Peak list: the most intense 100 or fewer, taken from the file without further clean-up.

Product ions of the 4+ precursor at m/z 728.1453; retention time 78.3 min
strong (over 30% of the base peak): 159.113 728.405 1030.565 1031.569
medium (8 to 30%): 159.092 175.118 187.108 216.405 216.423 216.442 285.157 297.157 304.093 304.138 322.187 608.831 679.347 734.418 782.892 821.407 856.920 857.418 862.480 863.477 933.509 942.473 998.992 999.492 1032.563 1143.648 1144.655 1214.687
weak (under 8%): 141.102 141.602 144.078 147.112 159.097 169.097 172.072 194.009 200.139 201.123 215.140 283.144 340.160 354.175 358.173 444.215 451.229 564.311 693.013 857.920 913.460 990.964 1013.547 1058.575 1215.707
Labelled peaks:
y1	175.118
y2	322.187
y3	451.229
y4	564.311
y6	734.418
y7	862.480
y8	933.509
y9	1030.565
y10	1143.648
y11	1214.687
y9-NH3	1013.547
b16-H2O++	782.892
int. PAQ	297.157
int. PAQG	354.175
y7 13C	863.477
y9 13C	1031.569
y10 13C	1144.655
Peptide candidates:
- QTVNRGPGLGSTQGQTIALPAQGLIEFR, 90%
Calculated mass: 2908.5519 Da
Precursor error: +0.1 ppm
Matched intensity: 40%
Source protein: Purine rich element binding protein A (PURA, A0ABI0P7B4)
Species: Bos taurus
Order taken from the database: Q1-I17, G23-L24

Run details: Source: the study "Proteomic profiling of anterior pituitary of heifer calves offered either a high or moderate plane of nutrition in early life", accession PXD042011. The sample material stems from Bos taurus. Sample details: material: anterior pituitary; time: 21 weeks of age. Proteolysis was carried out with trypsin. Fragmentation by HCD; spectra measured on Q Exactive HF.